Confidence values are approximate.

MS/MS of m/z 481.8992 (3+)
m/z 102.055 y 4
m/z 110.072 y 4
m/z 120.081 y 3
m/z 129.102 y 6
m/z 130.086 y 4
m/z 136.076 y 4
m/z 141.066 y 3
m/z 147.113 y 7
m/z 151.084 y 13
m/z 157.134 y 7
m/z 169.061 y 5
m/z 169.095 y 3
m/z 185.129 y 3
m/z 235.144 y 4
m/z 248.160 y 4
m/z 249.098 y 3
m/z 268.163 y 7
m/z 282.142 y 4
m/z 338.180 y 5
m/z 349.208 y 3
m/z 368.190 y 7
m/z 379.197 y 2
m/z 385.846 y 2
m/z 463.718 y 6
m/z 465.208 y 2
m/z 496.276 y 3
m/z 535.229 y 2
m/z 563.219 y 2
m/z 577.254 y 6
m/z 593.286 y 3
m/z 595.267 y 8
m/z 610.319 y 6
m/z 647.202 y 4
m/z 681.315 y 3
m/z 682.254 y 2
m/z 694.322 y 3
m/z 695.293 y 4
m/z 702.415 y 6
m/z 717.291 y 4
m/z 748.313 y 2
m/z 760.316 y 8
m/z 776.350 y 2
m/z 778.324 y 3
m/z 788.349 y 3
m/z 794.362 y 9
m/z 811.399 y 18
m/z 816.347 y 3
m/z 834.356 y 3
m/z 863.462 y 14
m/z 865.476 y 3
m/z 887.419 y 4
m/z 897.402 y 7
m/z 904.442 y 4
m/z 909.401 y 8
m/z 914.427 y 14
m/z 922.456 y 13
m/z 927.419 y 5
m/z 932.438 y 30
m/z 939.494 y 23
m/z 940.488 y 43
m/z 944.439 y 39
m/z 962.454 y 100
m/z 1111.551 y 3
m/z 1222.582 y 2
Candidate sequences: {"EGEQHPGVNFTTK": "90%"}
Monoisotopic mass: 1442.6790 Da | Precursor error: -2.2 ppm | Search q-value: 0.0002 | Source protein: (R)-citramalate synthase (cimA, A0A060HCK4) | Organism: Nitrososphaera viennensis | Observed mass: 1442.676 Da
Marked peaks: 102.055 -> a1, 110.072 -> Imm-H, 120.081 -> Imm-F, 129.102 -> y1-H2O, 130.086 -> y1-NH3, 147.113 -> y1, 169.061 -> b2-H2O, 248.160 -> y2, 349.208 -> y3, 496.276 -> y4, 563.219 -> b5-H2O, 593.286 -> y5-NH3, 610.319 -> y5, 717.291 -> b7-H2O, 863.462 -> y8, 1111.551 -> y10-NH3

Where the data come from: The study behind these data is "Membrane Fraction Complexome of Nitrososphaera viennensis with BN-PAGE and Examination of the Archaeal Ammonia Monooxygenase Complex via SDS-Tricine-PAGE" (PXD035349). The sample is from Nitrososphaera viennensis EN76. Conditions of this sample: strain: EN76; material: membrane fraction; medium: freshwater medium with ammonium chloride and pyruvate; setting: continuous bioreactor culture; extract: n-dodecyl-beta-D-maltoside solubilised membrane proteins, gel bands. Protease for the digest: trypsin. Spectrometer: Q Exactive HF. These are deconvoluted peaks, so an ion of higher charge, the precursor included, can appear at its 1+ m/z.